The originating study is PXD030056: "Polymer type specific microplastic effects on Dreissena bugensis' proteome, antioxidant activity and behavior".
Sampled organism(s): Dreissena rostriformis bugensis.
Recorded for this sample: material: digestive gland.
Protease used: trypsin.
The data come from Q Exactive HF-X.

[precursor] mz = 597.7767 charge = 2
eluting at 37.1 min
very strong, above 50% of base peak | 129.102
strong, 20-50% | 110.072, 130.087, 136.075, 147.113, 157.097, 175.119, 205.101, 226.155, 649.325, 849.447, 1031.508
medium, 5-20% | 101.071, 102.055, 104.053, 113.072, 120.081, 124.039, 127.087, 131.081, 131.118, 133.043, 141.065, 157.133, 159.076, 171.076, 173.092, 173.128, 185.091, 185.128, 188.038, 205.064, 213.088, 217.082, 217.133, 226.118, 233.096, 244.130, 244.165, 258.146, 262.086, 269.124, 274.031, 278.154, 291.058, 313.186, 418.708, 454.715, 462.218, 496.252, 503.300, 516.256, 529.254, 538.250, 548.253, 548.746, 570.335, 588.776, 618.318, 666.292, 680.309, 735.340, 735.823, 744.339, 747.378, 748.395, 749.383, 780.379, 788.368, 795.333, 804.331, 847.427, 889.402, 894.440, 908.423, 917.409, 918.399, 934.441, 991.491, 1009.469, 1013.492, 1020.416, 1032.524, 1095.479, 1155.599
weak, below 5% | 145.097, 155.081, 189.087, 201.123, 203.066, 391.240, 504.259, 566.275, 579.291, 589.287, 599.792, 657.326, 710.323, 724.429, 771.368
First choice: VGDKEC[+57.0215]DIMK, 99%
Modifications: carbamidomethylation on C6 | Calculated mass: 1193.5420 Da | Precursor mass error: -2.7 ppm | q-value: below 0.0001 | Observed mass: 1193.539 Da
Assignments:
102.055	E immonium
104.053	M immonium
129.102	a2
130.087	y1-NH3
133.043	C(cam) immonium
147.113	y1
157.097	b2
244.130	a3
278.154	y2
391.240	y3
462.218	y7^2
529.254	b5
548.253	y9^2
588.776	prec-H2O^2
666.292	y5
795.333	y6
804.331	b7
917.409	b8
1095.479	y9